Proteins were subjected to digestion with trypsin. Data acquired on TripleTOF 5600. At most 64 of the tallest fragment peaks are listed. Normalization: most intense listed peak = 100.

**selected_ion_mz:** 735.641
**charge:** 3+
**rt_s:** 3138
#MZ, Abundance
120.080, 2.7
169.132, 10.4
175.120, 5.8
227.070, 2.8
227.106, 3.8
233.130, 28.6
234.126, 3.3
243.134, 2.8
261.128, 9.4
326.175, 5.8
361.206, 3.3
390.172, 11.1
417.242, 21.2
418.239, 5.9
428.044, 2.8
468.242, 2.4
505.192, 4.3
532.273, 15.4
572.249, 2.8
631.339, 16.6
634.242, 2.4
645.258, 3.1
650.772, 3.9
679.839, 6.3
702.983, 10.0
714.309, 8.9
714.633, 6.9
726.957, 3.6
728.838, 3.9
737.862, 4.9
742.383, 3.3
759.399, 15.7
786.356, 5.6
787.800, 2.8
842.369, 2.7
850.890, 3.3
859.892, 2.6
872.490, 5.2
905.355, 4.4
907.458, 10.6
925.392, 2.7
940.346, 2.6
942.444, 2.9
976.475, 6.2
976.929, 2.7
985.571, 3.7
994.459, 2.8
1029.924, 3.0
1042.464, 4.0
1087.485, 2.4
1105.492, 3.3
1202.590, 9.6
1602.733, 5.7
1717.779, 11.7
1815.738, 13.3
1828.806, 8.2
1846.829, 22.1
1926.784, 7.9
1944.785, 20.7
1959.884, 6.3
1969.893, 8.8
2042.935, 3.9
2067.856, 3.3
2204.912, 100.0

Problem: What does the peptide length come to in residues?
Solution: 17 residues in total.

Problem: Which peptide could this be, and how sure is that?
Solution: M[Oxidation]LEDEDRPES[Phospho]FEVDLER
Confidence in the match: almost certain

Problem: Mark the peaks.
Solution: 175.12 (y1); 417.24 (y3); 532.27 (y4); 631.34 (y5); 907.46 (y7); 650.77 (y10++); 728.84 (y11++); 1815.74 (y14); 1944.79 (y15); 261.13 (b2); 390.17 (b3); 505.19 (b4); 634.24 (b5); 905.36 (b7); 787.80 (b12++); 742.38 (y6-H2O); 976.48 (y8-H3PO4); 1202.59 (y10-H3PO4); 679.84 (y11-H3PO4++); 1602.73 (y13-H3PO4); 1717.78 (y14-H3PO4); 1846.83 (y15-H3PO4); 1926.78 (y15-H2O); 1959.88 (y16-H3PO4); 233.13 (a2); 702.98 (prec-H3PO4+++); 714.31 (prec-CH4SO+++); 2204.91 (prec); 243.13 (int. LE); 120.08 (imm(F))

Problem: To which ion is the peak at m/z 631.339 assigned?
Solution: Ion: y5. m/z: 631.339. Corresponds to the last 5 residues (VDLER), charge 1+.

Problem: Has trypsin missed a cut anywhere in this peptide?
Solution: Zero.

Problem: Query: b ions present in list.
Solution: b2, b3, b4, b5, b7 and b12.

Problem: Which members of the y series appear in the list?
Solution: y1, y3, y4, y5, y7, y10, y11, y14 and y15.